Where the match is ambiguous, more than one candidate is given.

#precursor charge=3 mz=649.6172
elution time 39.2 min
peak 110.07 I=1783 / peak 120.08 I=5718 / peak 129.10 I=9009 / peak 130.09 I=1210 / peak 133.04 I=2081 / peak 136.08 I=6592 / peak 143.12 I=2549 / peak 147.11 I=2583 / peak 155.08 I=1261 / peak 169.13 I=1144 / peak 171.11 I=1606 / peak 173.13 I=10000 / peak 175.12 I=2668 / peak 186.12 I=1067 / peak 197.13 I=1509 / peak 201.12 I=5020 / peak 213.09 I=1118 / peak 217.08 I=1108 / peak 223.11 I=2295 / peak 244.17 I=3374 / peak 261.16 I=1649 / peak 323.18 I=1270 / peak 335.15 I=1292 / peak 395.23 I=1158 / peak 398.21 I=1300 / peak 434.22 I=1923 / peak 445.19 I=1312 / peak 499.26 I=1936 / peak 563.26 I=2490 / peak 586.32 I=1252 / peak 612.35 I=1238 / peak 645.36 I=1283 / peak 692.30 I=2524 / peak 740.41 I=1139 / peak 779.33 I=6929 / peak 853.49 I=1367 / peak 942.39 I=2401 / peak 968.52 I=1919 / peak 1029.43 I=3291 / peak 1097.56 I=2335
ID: QKAC[Carbamidomethyl]EPGFSYSEEVC[Carbamidomethyl]R [0.99]
Mods: carbamidomethylation on C4 and carbamidomethylation on C15
Elemental formula: C81H123N23O29S2
Monoisotopic mass: 1945.8298 Da
Explained intensity: 38%
Bonds covered: 8 of 15
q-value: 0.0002
Neutral mass: 1945.830 Da
Peak identities:
y1: 175.12
y2: 335.15
y3: 434.22
y4: 563.26
y5: 692.30
y6: 779.33
y7: 942.39
y8: 1029.43
b2-H2O++: 120.08
internal SEEV: 445.19
C(cam) immonium: 133.04
Y immonium: 136.08

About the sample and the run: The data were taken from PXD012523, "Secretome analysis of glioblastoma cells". The sample comes from Homo sapiens. Sample details: strain: LN308 glioblastoma cell line; material: conditioned medium (secretome); medium: serum-free DMEM; extract: ethanol-precipitated proteins, tryptic digest. The proteins underwent trypsin digestion. Spectra were acquired by HCD fragmentation; the instrument was Q Exactive.